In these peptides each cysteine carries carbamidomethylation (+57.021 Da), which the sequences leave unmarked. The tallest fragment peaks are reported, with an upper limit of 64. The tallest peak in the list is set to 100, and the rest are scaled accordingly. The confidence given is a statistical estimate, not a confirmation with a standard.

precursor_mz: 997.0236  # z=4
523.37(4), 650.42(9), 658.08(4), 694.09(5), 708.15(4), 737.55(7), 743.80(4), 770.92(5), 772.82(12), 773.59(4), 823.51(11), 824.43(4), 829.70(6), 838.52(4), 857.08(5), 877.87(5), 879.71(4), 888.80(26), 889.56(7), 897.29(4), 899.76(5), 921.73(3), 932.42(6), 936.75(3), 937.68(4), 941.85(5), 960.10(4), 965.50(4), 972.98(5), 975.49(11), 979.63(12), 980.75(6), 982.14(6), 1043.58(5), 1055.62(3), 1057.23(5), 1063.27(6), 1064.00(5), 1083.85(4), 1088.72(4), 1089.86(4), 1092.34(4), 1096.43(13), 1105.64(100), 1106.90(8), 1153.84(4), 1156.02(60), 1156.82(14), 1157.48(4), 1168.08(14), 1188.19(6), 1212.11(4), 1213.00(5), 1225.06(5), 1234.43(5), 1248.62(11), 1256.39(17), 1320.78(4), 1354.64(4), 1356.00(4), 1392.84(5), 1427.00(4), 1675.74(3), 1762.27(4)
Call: LEAGLPLHGQDLTESITPYEGGIAFASKPLIDADFIGK as its M+1 isotope (45%)
Measured neutral mass: 3984.065 Da (M+1 peak)
Fragment matches:
mz,ion
1156.02,y22^2
888.80,b17^2
1168.08,y33^3
1096.43,y21-H2O^2 or y21-NH3^2
975.49,y19^2
650.42,y6
1212.11,y23^2
1088.72,y10

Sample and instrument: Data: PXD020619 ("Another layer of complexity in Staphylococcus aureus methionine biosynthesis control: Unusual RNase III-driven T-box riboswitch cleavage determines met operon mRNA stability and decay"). Derived from Staphylococcus aureus subsp. aureus str. Newman. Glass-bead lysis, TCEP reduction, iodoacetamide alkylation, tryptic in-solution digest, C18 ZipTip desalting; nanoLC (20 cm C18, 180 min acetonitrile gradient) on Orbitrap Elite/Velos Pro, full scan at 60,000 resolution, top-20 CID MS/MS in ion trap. Protein digestion was performed with trypsin. How were the ions fragmented? By CID. Low-resolution MS/MS; allow 0.5 m/z on fragment masses.